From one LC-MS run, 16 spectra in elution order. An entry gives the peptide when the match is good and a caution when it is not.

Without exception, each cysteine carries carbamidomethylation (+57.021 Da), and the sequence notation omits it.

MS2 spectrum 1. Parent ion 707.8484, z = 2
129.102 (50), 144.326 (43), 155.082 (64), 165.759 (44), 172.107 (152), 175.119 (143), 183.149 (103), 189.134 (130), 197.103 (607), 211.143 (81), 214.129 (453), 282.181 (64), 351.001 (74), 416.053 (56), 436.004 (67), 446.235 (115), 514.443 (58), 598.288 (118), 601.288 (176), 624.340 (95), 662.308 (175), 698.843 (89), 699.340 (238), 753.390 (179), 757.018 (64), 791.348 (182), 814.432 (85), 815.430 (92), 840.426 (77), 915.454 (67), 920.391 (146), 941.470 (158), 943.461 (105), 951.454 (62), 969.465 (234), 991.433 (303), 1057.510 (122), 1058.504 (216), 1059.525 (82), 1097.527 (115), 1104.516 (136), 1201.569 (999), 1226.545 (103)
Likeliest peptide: GRPLAEESEQER[+14.0157] [0.80] / GRPLAEESEQE[+14.0157]R [0.05]
Assigned peaks (best match):
172.107: y1-17
183.149: int. PL-28
189.134: y1
197.103: b2-17
211.143: int. PL
214.129: b2
282.181: int. PLA
446.235: y3
601.288: y10^2
624.340: b6
662.308: y5
698.843: precursor-18^2
699.340: precursor-17^2
753.390: b7
791.348: y6
840.426: b8
920.391: y7
941.470: a9
951.454: b9-18
969.465: b9
991.433: y8
1097.527: b10
1104.516: y9
1201.569: y10

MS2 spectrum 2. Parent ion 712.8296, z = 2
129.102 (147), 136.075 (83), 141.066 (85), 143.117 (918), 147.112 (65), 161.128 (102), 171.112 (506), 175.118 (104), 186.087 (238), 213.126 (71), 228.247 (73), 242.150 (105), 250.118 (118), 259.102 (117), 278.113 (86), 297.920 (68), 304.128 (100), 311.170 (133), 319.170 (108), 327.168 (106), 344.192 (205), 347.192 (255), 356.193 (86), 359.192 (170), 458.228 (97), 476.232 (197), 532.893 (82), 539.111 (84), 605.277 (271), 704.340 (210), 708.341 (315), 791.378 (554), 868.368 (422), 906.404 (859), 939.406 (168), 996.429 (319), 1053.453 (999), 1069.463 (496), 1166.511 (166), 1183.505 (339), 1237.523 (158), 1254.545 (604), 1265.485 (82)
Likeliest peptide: AVANYDSVEEGE[+14.0157]K [0.85]
Assigned peaks:
129.102: y1-18
136.075: immonium Y
143.117: a2
147.112: y1
171.112: b2
186.087: int. AN
242.150: b3
250.118: int. NY-28
278.113: int. NY
347.192: y3
356.193: b4
458.228: y4-18
476.232: y4
605.277: y5
704.340: y6
791.378: y7
906.404: y8
1069.463: y9
1183.505: y10
1237.523: y11-17
1254.545: y11

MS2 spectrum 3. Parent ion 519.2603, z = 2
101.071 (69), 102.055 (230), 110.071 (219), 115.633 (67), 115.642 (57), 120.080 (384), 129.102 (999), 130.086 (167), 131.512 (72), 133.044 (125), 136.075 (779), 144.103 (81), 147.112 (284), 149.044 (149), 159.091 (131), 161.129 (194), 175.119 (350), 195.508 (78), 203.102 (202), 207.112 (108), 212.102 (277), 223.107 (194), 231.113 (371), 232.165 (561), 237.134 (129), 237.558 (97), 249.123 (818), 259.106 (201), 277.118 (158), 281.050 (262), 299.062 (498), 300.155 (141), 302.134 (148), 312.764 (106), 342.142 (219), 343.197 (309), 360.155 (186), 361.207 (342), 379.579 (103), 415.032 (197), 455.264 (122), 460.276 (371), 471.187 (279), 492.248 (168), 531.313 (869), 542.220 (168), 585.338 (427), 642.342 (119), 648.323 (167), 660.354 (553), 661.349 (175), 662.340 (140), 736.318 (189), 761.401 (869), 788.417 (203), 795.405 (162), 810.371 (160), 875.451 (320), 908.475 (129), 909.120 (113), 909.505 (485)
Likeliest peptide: EFTEAVE[+14.0157]AK [0.30]
Assigned peaks:
102.055: a1
120.080: immonium F
129.102: y1-18
130.086: y1-17
147.112: y1
249.123: a2
259.106: b2-18
277.118: b2
300.155: int. EAV
302.134: int. TEA
343.197: y3-18
360.155: b3-18
361.207: y3
460.276: y4
531.313: y5
642.342: y6-18
660.354: y6
761.401: y7
908.475: y8

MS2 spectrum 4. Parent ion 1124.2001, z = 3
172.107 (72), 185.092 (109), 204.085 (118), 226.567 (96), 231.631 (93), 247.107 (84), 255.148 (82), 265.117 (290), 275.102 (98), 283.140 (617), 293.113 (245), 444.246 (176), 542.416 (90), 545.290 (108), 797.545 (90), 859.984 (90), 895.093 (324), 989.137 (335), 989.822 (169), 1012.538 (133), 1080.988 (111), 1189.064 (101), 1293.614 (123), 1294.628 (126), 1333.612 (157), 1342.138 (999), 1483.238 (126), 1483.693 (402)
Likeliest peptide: EYIPGQPPLSQSSDSSPTRN[+0.9840]SEPAGLETPEAK [0.45]
Assigned peaks:
185.092: int. SP
265.117: a2
275.102: b2-18
283.140: int. PGQ
293.113: b2
444.246: y4
545.290: y5
989.137: y29^3
1012.538: y10
1293.614: y25^2
1342.138: y26^2

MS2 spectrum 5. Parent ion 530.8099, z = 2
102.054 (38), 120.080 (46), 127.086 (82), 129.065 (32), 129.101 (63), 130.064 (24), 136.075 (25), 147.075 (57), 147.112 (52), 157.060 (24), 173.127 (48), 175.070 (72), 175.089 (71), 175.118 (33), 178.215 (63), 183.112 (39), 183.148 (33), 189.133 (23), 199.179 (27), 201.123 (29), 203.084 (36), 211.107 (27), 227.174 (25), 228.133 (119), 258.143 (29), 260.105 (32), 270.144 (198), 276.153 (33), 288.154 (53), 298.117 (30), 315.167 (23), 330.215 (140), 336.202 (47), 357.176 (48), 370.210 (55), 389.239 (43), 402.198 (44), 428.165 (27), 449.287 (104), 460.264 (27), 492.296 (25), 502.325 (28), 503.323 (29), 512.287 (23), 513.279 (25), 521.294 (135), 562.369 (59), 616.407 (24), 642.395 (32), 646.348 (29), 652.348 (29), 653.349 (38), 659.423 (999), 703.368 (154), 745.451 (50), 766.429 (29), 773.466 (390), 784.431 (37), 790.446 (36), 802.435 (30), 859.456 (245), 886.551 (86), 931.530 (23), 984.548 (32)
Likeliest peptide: SSLNPILFR[+14.0157] [0.85]
Assigned peaks:
120.080: immonium F
147.075: a2
157.060: b2-18
173.127: int. SL-28
175.070: b2
183.112: int. SL-18
189.133: y1
199.179: int. IL-28
201.123: int. SL
227.174: int. IL
228.133: int. LN
270.144: b3-18
288.154: b3
315.167: int. SLN
330.215: y5^2
336.202: y2
402.198: b4
449.287: y3
562.369: y4
642.395: y5-17
659.423: y5
773.466: y6
886.551: y7

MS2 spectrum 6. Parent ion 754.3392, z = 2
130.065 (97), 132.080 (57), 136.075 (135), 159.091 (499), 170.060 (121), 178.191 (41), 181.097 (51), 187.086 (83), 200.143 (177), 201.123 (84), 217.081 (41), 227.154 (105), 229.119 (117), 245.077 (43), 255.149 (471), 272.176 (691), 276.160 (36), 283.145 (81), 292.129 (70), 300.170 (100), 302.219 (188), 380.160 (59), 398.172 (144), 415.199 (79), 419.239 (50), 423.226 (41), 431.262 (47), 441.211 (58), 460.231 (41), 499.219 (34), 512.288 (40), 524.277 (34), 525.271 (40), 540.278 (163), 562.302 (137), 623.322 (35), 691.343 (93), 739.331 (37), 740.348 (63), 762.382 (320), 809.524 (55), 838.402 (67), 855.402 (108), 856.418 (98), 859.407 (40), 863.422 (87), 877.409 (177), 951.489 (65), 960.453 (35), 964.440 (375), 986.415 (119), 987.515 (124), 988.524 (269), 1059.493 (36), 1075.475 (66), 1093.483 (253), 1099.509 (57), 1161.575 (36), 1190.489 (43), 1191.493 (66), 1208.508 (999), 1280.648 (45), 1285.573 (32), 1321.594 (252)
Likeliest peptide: WLDESDAEMELR[+14.0157] [0.85] / WLDESDAEME[+14.0157]LR [0.05]
Assigned peaks (best match):
159.091: immonium W
201.123: int. LD-28
217.081: int. ES
229.119: int. LD
245.077: int. DE
272.176: a2
300.170: b2
302.219: y2
415.199: b3
431.262: y3
562.302: y4
691.343: y5
762.382: y6
877.409: y7
964.440: y8
1075.475: y9-18
1093.483: y9
1190.489: y10-18
1191.493: y10-17
1208.508: y10
1321.594: y11

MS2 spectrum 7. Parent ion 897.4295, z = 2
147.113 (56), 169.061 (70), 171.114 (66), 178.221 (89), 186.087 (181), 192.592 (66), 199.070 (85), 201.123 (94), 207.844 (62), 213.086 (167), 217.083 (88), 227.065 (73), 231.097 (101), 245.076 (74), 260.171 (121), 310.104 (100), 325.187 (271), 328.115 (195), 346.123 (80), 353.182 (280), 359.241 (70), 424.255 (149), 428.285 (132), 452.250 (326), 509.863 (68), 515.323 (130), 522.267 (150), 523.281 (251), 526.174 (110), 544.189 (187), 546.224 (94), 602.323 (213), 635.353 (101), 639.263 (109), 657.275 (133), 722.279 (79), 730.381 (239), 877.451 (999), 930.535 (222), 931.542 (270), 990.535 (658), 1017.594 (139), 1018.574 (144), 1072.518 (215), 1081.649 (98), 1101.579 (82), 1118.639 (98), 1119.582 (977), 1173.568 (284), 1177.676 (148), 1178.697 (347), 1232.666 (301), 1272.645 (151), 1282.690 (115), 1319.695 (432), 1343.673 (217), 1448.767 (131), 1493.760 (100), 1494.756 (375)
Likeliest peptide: EDTESLEIFQNEVAR[+14.0157] [0.85]
Assigned peaks:
171.114: int. VA
201.123: int. SL
213.086: int. TE-18
217.083: a2
227.065: b2-18
231.097: int. TE
245.076: b2
260.171: y2
328.115: b3-18
346.123: b3
359.241: y3
544.189: b5-18
602.323: y5
657.275: b6-18
730.381: y6
877.451: y7
990.535: y8
1101.579: y9-18
1119.582: y9
1232.666: y10
1319.695: y11

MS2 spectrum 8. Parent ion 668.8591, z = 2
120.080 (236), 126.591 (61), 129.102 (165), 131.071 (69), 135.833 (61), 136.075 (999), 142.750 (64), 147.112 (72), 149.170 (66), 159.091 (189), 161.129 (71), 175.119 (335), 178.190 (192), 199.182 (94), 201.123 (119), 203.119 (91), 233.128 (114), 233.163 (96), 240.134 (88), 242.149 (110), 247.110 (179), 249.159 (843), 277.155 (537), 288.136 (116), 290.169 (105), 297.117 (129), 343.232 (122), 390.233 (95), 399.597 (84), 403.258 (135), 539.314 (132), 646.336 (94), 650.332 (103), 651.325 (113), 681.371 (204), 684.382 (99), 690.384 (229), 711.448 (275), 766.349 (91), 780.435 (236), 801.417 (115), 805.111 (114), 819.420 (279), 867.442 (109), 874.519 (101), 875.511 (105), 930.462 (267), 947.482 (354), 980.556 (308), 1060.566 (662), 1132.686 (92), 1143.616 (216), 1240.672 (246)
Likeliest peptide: YLLQETWLE[+14.0157]K [0.90]
Assigned peaks:
129.102: y1-18
136.075: immonium Y
147.112: y1
159.091: immonium W
242.149: int. LQ
249.159: a2
277.155: b2
288.136: int. TW
290.169: y2
390.233: b3
403.258: y3
690.384: y5
801.417: y6-18
819.420: y6
930.462: y7-17
947.482: y7
1060.566: y8

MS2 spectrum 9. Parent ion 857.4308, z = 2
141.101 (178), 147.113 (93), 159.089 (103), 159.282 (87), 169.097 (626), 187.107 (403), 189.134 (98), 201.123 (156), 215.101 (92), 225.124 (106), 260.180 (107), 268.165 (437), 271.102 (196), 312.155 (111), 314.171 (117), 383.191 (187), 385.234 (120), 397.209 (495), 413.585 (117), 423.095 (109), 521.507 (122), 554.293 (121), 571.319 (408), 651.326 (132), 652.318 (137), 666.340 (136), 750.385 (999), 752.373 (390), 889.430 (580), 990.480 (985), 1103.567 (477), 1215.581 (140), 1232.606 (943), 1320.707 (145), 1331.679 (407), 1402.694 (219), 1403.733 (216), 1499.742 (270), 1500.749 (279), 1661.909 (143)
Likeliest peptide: DVPAVEITHTFWER[+14.0157] [0.80] / DVPAVEITHTFWE[+14.0157]R [0.10]
Assigned peaks (best match):
141.101: int. PA-28
159.089: immonium W
169.097: int. PA
187.107: a2
189.134: y1
215.101: b2
268.165: int. VPA
312.155: b3
383.191: b4
397.209: int. PAVE
651.326: y4
666.340: y10^2
750.385: y12^2
752.373: y5
889.430: y6
990.480: y7
1103.567: y8
1215.581: y9-17
1232.606: y9
1331.679: y10
1402.694: y11
1499.742: y12
1500.749: y12+i

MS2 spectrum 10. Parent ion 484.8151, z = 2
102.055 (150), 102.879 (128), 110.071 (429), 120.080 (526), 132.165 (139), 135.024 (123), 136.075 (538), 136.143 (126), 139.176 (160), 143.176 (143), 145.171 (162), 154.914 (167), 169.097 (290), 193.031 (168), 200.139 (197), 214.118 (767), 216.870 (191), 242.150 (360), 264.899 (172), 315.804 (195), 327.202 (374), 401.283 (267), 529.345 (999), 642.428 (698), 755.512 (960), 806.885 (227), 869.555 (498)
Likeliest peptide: VNLLQIVR[+14.0157] [0.85]
Assigned peaks:
214.118: b2
242.150: int. LQ
327.202: b3
401.283: y3
529.345: y4
642.428: y5
755.512: y6
869.555: y7

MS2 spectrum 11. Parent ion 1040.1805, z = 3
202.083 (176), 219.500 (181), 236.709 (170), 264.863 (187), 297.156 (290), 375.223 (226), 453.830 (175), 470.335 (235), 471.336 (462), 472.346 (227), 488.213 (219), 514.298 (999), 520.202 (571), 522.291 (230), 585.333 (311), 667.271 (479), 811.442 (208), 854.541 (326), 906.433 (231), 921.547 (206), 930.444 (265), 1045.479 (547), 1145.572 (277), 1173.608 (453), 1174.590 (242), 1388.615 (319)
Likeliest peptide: NSR[+0.9840]EYVRPGLPVTFIDEVDSEEAPQAAK [0.40]
Assigned peaks:
202.083: b2
297.156: int. APQ
488.213: b4
514.298: y5
585.333: y6
906.433: b7
930.444: y9
1045.479: y10
1173.608: b10
1388.615: y13

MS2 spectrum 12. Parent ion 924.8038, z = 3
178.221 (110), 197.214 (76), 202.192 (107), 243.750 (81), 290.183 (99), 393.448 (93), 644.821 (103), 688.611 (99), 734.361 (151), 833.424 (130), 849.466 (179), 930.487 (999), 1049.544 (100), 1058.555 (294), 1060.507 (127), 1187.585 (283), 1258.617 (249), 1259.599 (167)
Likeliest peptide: QKEVNENFAIDLIAEQPVSEVETR[+14.0157] [0.15] / QKEVNENFAIDLIAEQPVSE[+14.0157]VETR [0.10] / QKEVNENFAIDLIAEQPVSEVE[+14.0157]TR [0.10]
Assigned peaks (best match):
290.183: y2
644.821: b11^2
734.361: y6
833.424: y7
930.487: y8
1058.555: y9
1060.507: b9
1187.585: y10
1258.617: y11

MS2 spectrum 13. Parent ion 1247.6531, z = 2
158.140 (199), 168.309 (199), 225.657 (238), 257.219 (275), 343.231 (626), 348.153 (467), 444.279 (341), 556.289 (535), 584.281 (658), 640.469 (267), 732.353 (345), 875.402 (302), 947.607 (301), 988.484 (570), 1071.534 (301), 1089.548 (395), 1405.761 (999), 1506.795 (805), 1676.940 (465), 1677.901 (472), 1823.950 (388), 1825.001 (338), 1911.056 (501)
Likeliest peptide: PSYVHSFGLTPNYIVFVETPVK [0.90]
Assigned peaks:
343.231: y3
348.153: b3
444.279: y4
556.289: y5-17
584.281: b5
732.353: b13^2
875.402: b8
988.484: b9
1071.534: b10-18
1089.548: b10
1405.761: y12
1506.795: y13
1676.940: y15
1911.056: y17

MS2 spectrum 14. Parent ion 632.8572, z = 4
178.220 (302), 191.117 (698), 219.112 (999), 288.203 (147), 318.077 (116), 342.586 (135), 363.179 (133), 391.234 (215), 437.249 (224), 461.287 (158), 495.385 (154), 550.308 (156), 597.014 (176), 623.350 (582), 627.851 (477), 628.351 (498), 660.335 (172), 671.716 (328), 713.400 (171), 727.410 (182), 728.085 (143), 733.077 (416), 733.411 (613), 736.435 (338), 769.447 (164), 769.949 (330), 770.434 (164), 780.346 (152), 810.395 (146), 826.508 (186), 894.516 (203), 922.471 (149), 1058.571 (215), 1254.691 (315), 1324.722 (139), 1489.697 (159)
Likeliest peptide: FALPSPQHILGLPVGQHIYLSAR[+14.0157] [0.85]
Assigned peaks:
191.117: a2
219.112: b2
363.179: int. PQH
437.249: y7^2
623.350: y5
627.851: y11^2
628.351: precursor-18^4
671.716: y18^3
727.410: b14-17^2
733.077: y20^3
733.411: y20^3+i
736.435: y6
769.447: y14^2
894.516: y16^2
1058.571: y9
1254.691: y11

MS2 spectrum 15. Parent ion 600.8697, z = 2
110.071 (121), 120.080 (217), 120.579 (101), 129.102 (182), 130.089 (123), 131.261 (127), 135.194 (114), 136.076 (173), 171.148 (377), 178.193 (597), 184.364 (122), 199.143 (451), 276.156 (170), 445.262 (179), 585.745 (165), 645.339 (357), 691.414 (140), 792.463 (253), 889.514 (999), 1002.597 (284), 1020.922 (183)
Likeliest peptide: VVLPTFILE[+14.0157]R [0.30] / VVLPTFILER[+14.0157] [0.10]
Assigned peaks (best match):
120.080: immonium F
171.148: a2
199.143: b2
445.262: y7^2
691.414: y5
792.463: y6
889.514: y7
1002.597: y8

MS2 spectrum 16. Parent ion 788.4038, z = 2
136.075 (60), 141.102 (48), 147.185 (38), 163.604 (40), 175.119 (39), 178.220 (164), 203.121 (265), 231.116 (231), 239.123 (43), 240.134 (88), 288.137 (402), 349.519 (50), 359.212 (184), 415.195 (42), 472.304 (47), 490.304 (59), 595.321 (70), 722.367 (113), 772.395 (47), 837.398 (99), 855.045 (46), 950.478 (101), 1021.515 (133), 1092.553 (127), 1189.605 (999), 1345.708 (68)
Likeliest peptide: MVGVPAALDMMLTGR[+14.0157] [0.60] / MVGVPAALD[+14.0157]MMLTGR [0.10]
Assigned peaks (best match):
203.121: a2
231.116: b2
240.134: int. PAA
288.137: b3
722.367: y6
837.398: y7
950.478: y8
1021.515: y9
1092.553: y10
1189.605: y11

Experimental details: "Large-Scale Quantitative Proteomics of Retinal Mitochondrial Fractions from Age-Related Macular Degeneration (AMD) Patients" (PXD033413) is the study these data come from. The biological material was derived from Homo sapiens. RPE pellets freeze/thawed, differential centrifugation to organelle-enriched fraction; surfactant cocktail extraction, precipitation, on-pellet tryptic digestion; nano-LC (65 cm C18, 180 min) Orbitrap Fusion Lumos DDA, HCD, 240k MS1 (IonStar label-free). Experimental condition: material: retinal pigment epithelium, organelle-enriched fraction; clinical group: early AMD (Minnesota Grading System stage 2). The peptides come from proteins digested with trypsin. Source instrument: Orbitrap Fusion Lumos.